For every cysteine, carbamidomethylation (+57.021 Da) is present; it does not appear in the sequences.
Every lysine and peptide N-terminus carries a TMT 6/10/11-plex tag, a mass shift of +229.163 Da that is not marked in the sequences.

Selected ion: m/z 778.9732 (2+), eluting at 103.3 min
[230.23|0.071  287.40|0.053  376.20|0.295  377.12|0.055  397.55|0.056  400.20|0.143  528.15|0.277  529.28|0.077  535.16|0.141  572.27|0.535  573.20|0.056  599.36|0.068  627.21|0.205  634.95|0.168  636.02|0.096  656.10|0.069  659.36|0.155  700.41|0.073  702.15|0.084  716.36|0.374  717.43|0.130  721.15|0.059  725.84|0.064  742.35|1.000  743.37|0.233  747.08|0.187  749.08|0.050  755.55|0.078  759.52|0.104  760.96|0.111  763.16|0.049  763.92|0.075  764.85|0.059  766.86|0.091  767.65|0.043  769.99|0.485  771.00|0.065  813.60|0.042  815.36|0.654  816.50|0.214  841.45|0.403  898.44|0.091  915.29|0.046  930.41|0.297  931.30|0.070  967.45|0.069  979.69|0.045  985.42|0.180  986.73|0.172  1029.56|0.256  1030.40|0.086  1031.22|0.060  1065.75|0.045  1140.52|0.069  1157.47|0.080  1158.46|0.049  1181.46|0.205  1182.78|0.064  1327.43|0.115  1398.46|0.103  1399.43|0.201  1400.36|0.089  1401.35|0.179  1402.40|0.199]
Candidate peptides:
1. GLQVDVGSPVK [0.99]
Mass error: -1.3 ppm; Intensity explained: 68%; Bond coverage: 8 of 10; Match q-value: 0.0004; Protein's organism: Mus musculus; Measured neutral mass: 1555.932 Da; Stretches of unproven order: G1-L2, P9-V10
Ion assignments:
m/z 376.20: y1
m/z 377.12: y1 isotope
m/z 400.20: b2
m/z 528.15: b3
m/z 529.28: b3 isotope
m/z 572.27: y3
m/z 573.20: y3 isotope
m/z 599.36: a4
m/z 627.21: b4
m/z 659.36: y4
m/z 716.36: y5
m/z 717.43: y5 isotope
m/z 742.35: b5
m/z 743.37: b5 isotope
m/z 769.99: precursor-H2O++
m/z 815.36: y6
m/z 816.50: y6 isotope
m/z 841.45: b6
m/z 898.44: b7
m/z 930.41: y7
m/z 931.30: y7 isotope
m/z 967.45: b8-H2O
m/z 985.42: b8
m/z 1029.56: y8
m/z 1030.40: y8 isotope
m/z 1140.52: y9-NH3
m/z 1157.47: y9
m/z 1158.46: y9 isotope
m/z 1181.46: b10

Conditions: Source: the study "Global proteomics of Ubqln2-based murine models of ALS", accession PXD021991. The study's record names Homo sapiens and Mus musculus. The sample: material: hippocampus; tmt channels: Ubqln2 knockout and wild type littermates mixed; method: TMT10-plex SPS-MS3, Orbitrap Fusion; fraction: 9. Protease for the digest: trypsin. These are CID spectra. Fragment m/z values are accurate only to about 0.5.